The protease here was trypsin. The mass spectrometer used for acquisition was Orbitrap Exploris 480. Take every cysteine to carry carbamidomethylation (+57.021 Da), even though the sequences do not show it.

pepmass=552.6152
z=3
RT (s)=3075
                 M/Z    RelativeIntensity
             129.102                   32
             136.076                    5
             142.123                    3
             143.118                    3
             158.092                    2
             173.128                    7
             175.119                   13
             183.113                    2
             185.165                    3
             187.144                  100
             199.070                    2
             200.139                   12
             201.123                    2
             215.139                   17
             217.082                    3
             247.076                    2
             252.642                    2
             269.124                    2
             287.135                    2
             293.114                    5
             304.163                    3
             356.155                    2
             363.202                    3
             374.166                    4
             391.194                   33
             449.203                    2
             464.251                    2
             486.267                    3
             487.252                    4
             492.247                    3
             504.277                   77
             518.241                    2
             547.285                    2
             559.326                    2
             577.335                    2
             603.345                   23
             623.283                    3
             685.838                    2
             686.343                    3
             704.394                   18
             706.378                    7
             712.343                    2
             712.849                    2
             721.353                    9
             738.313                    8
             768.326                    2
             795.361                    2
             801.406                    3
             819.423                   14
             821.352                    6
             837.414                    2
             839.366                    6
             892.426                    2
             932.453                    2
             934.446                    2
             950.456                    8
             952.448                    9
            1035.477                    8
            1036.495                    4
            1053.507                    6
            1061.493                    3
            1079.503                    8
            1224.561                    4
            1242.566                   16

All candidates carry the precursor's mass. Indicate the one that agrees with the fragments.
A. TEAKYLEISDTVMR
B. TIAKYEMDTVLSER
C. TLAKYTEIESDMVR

B, TIAKYEMDTVLSER. Looking at matched b and y ions, we get 3 for A, 18 for B and 7 for C.

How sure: almost certain, 99%
Annotation: y1+ = 175.119, y2+ = 304.163, y3+ = 391.194, y4+ = 504.277, y4++ = 252.642, y5+ = 603.345, y6+ = 704.394, y7+ = 819.423, y8+ = 950.456, y9+ = 1079.503, y10+ = 1242.566, y11++ = 685.838, y12++ = 721.353, b2+ = 215.139, b5+ = 577.335, b6+ = 706.378, b7+ = 837.414, b8+ = 952.448, y1-NH3+ = 158.092, y2-NH3+ = 287.135, y3-NH3+ = 374.166, y4-H2O+ = 486.267, y4-NH3+ = 487.252, y7-H2O+ = 801.406, y8-H2O+ = 932.453, y9-H2O+ = 1061.493, y10-H2O+ = 1224.561, y12-H2O++ = 712.343, b5-H2O+ = 559.326, b9-H2O+ = 1035.477, b9-H2O++ = 518.241, a2+ = 187.144, TV-CO internal = 173.128, TV-H2O internal = 183.113, DT-H2O internal = 199.070, AK internal = 200.139, TV internal = 201.123, DT internal = 217.082, MD internal = 247.076, YE internal = 293.114, AKY internal = 363.202, AKYE internal = 492.247, imm(Y) = 136.076, y11++ 13C = 686.343, y12-H2O++ 13C = 712.849